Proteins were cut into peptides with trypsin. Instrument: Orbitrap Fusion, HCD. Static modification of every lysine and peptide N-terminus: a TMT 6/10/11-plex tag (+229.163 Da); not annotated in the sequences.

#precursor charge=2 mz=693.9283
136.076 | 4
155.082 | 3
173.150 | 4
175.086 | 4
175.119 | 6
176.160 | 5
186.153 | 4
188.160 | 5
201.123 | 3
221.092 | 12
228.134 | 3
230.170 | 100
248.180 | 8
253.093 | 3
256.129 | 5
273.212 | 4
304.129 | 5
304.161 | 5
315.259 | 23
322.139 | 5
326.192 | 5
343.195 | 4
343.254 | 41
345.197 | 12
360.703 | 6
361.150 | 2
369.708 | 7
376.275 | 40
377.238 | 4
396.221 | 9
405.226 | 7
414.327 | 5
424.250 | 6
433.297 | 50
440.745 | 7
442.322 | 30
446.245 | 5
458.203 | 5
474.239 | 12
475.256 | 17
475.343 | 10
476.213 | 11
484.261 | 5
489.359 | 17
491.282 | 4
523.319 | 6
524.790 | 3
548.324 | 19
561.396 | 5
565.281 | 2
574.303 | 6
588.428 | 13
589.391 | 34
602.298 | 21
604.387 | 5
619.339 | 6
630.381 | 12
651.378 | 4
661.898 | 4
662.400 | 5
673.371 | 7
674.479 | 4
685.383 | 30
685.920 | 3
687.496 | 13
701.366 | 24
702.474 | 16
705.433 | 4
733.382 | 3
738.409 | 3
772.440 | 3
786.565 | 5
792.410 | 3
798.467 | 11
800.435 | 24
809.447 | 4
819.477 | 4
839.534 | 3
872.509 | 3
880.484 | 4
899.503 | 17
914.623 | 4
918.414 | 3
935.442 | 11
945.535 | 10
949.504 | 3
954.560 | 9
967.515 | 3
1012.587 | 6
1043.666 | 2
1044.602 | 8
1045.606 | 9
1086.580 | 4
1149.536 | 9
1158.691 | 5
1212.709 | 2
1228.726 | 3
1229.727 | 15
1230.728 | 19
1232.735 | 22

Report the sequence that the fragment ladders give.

The 2+ precursor at m/z 693.9283 corresponds to a neutral mass of 1385.842 Da.

From the C-terminus, the y series, with water plus one proton (19.018) as its origin:
y1 376.275: +357.257 = K(+229.16)
y2 433.297: +57.022 = G
y3 548.324: +115.027 = D
y4 685.383: +137.059 = H
y5 798.467: +113.084 = L/I
y6 945.535: +147.068 = F
y7 1044.602: +99.067 = V
Final y -> MH+: 342.25 = L/I with the terminal +229.16

b ladder (N-terminus first), start = proton (1.007):
b1 343.254: +342.247 = L/I with the terminal +229.16
b2 442.322: +99.068 = V
b3 589.391: +147.069 = F
b4 702.474: +113.083 = L/I
b5 839.534: +137.060 = H
b6 954.560: +115.026 = D
What is left from the last b ion to MH+ less water: 414.28 = maybe G + K(+229.16); order not shown

Match: IVFIHDGK, calculated mass 1385.844 Da. The ladders do not distinguish L from I.

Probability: 0.99
Assignments:
230.170 → cleaved tag
433.297 → y2
343.254 → b1
376.275 → y1
589.391 → b3
442.322 → b2
685.383 → y4
315.259 → a1
548.324 → y3
702.474 → b4
798.467 → y5
945.535 → y6
954.560 → b6
1045.606 → y7 isotope
1044.602 → y7
561.396 → a3
414.327 → a2
343.195 → y4++
674.479 → a4
839.534 → b5